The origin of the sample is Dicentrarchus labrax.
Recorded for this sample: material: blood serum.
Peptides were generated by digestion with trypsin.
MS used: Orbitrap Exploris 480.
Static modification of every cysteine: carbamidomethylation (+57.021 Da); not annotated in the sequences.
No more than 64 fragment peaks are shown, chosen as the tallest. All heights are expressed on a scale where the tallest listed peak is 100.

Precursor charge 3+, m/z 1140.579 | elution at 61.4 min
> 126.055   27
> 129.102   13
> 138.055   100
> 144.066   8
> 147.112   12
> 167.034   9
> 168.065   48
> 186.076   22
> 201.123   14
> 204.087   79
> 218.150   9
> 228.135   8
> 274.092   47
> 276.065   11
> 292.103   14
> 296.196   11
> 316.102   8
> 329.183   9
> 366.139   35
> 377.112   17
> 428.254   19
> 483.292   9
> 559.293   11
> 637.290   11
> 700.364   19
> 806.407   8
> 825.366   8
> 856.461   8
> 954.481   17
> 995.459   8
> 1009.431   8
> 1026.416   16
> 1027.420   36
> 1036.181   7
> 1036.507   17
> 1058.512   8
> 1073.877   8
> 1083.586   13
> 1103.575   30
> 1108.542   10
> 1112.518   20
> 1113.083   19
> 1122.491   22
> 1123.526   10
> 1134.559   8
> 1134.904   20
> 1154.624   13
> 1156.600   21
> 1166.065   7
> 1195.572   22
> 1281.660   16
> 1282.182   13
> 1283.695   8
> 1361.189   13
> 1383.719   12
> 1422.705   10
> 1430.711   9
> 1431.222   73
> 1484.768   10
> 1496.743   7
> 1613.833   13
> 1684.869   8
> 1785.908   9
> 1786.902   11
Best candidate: VTINMPSDHLSPQTITAETTQANLRPEQQAK
Confidence: confident, 99%
Could also be: none
Molecular formula: C144H239N43O51S; Theoretical neutral mass: 3418.7151 Da; Matched intensity: 41%; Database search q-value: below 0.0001; Source protein: Complement component c3b, tandem duplicate 1 (LOC127354096, A0A8C4GSL5); Organism: Dicentrarchus labrax; Residues whose order the peaks leave open: V1-T2, P6-D8, P12-I15, T20-Q21, N23-L24, P26-Q29
Peaks accounted for:
- y1-H2O, 129.102
- y1, 147.112
- b2, 201.123
- y2, 218.150
- b3-H2O, 296.196
- y3-NH3, 329.183
- b4, 428.254
- b5, 559.293
- internal PSDHLS, 637.290
- y6, 700.364
- y7, 856.461
- b9, 995.459
- y28+++, 1036.181
- y28+++ isotope, 1036.507
- y29+++, 1073.877
- y9, 1083.586
- b10, 1108.542
- y20++, 1113.083
- precursor-H2O+++, 1134.559
- precursor-NH3+++, 1134.904
- y10, 1154.624
- y21++, 1156.600
- b11, 1195.572
- y23++, 1281.660
- y12, 1383.719
- y26-NH3++, 1422.705
- y26++, 1431.222
- y13, 1484.768
- y27++, 1496.743
- y14, 1613.833
- y15, 1684.869
- y16, 1785.908
- y16 isotope, 1786.902